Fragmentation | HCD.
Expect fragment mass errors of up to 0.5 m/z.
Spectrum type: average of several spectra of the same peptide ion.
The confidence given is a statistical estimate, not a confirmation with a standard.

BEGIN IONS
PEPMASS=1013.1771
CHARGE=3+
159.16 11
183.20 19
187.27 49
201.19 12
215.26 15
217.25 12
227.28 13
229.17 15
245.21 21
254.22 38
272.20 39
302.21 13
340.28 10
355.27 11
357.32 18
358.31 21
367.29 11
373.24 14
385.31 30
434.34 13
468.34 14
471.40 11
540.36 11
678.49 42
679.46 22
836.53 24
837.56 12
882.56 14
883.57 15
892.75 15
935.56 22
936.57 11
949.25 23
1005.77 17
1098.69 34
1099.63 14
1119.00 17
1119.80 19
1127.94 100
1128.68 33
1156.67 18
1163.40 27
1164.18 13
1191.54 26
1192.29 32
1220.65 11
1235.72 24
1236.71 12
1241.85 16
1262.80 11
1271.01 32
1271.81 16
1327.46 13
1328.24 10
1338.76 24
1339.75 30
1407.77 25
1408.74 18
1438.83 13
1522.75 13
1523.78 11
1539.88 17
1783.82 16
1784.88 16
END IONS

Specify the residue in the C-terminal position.
That is arginine (R).

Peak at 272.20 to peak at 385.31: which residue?
The gap is 113.11, which matches leucine or isoleucine (L/I), residue mass 113.08.

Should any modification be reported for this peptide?
The answer is no.

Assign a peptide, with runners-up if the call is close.
ISALLTNAPFIINFDGDHYVNNSQAFR 99%

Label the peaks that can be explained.
y19++ at 1127.94; b3 at 272.20; b3-H2O at 254.22; y9 at 1098.69; y22++ at 1271.01; b4 at 385.31; y20++ at 1163.40; y12 at 1407.77; y10 at 1235.72; y7 at 836.53; y16++ at 949.25; y8 at 935.56; b2-H2O at 183.20; y12 isotope at 1408.74; a4 or b7++ at 357.32; y17++ at 1005.77; y15 at 1783.82; y15 isotope at 1784.88; y15++ at 892.75; y15-H2O++ at 883.57; y8++ at 468.34; y9 isotope at 1099.63; y23++ at 1327.46; y13 at 1522.75; y10 isotope at 1236.71; y7 isotope at 837.56; b2 at 201.19; y8 isotope at 936.57; y13 isotope at 1523.78; b4-H2O at 367.29

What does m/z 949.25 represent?
Assignment for m/z 949.25: y16++, i.e. the last 16 residues (INFDGDHYVNNSQAFR), charge 2+.